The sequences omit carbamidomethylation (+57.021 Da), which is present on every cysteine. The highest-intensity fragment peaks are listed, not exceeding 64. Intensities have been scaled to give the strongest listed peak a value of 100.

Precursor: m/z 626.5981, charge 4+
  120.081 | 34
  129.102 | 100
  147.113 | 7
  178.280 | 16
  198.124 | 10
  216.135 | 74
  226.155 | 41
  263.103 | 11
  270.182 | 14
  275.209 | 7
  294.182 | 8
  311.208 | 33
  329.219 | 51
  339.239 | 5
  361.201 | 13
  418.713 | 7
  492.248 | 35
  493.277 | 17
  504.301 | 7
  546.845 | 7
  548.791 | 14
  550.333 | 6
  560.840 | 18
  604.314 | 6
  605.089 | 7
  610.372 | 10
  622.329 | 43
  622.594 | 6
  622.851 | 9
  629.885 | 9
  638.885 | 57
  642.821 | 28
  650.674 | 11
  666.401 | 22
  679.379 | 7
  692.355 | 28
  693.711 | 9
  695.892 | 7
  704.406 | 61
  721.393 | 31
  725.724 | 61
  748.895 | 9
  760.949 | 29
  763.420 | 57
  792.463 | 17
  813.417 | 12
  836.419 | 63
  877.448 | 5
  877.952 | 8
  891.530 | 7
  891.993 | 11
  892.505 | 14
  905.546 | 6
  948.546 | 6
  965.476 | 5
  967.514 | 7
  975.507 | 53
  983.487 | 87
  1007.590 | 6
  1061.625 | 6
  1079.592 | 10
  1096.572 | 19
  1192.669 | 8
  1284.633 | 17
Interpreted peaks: F immonium 120.081 | y1-H2O 129.102 | y1 147.113 | b2-H2O 198.124 | b2 216.135 | PK internal 226.155 | FD internal 263.103 | LVG internal 270.182 | y2 275.209 | b3-H2O 311.208 | b3 329.219 | KLP internal 339.239 | y6++ 361.201 | y7++ 418.713 | y8++ 492.248 | y4 493.277 | b9++ 504.301 | y9++ 548.791 | PKPVQ internal 550.333 | b10++ 560.840 | y5-H2O 604.314 | b11++ 610.372 | y5 622.329 | b12-H2O++ 629.885 | b12++ 638.885 | y11++ 642.821 | y17+++ 650.674 | PKPVQE internal 679.379 | y12++ 692.355 | b13-NH3++ 695.892 | b13++ 704.406 | y6 721.393 | y19+++ 725.724 | y13++ 748.895 | b14++ 760.949 | y20+++ 763.420 | y14++ 813.417 | y7 836.419 | y15++ 877.448 | y15++ isotope 877.952 | b16++ 891.993 | y8-H2O 965.476 | y17++ 975.507 | y8 983.487 | b9 1007.590 | y9 1096.572 | y11 1284.633
Assignment: SKLPKPVQELVGMIFDVESMKK
Assignment confidence: 99%
Modifications: none; Chemical formula: C113H191N27O32S2; Calculated mass: 2502.3590 Da; Intensity explained: 88%; Bond coverage: 17 of 21; Source protein: Poly [ADP-ribose] polymerase (Parp1, Q921K2); Taxon: Mus musculus; Residues whose order the peaks leave open: S1-K2, P4-K5, P6-V7, S19-M20

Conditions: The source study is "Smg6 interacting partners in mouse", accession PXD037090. Source species: Mus musculus. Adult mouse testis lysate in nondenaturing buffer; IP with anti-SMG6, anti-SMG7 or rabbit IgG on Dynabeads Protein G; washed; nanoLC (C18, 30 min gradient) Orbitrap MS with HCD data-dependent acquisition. Sample details: material: chromatoid body from testis; genotype: control (Smg6 floxed, Ngn3-Cre negative); extract: DDX4 immunoprecipitation (chromatoid body isolation). Enzyme used for proteolysis: trypsin. Spectra from LTQ Orbitrap Elite, fragmentation method HCD.